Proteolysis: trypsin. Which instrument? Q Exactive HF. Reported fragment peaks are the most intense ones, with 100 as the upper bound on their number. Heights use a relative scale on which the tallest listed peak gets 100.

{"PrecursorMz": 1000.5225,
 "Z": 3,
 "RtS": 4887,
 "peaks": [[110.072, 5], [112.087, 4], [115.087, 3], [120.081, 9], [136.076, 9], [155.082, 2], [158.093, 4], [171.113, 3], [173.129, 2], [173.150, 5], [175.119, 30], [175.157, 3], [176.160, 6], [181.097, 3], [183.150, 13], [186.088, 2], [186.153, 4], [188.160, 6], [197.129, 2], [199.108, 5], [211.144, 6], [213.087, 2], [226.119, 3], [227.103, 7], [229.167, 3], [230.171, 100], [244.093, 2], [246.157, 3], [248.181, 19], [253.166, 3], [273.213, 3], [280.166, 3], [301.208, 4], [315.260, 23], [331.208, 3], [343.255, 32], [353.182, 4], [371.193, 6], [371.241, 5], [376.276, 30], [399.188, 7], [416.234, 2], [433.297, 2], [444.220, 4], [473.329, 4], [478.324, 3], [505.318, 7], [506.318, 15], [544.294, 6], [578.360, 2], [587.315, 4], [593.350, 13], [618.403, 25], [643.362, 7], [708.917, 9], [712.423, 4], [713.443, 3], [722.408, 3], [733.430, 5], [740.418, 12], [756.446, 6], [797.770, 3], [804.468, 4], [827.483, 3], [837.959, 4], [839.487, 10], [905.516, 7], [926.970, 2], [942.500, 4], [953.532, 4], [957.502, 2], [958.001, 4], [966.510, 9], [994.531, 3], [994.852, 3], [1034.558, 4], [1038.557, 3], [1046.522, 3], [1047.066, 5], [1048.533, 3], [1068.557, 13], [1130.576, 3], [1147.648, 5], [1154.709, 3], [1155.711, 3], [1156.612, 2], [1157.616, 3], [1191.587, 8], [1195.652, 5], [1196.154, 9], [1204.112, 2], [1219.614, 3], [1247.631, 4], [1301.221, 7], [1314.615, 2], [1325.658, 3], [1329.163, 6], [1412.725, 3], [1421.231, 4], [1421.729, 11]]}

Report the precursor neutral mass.
Neutral mass = 3 × (m/z − 1.00728) = 2998.546 Da.

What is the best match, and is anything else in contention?
(tmt)-IYSFVNDQEEELRLETADLEK(tmt) (secure)

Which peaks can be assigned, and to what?
  112.087 imm(R-NH3)
  120.081 imm(F)
  136.076 imm(Y)
  230.171 intact tag
  244.093 int. DQ
  253.166 y2^2
  315.260 a1
  343.255 b1
  376.276 y1
  478.324 a2
  505.318 y2
  506.318 b2
  593.350 b3
  618.403 y3
  708.917 y10^2
  712.423 a4
  722.408 b4-H2O
  733.430 y4
  740.418 b4
  804.468 y5
  837.959 y12^2
  839.487 b5
  905.516 y6
  926.970 b13^2
  953.532 b6
  957.502 y14-H2O^2
  958.001 y14-NH3^2
  966.510 y14^2
  994.531 precursor-H2O^3
  994.852 precursor-NH3^3
  1034.558 y7
  1068.557 b7
  1130.576 y17^2
  1147.648 y8
  1191.587 b18^2
  1204.112 y18^2
  1247.631 y19^2
  1325.658 b9
  1329.163 y20^2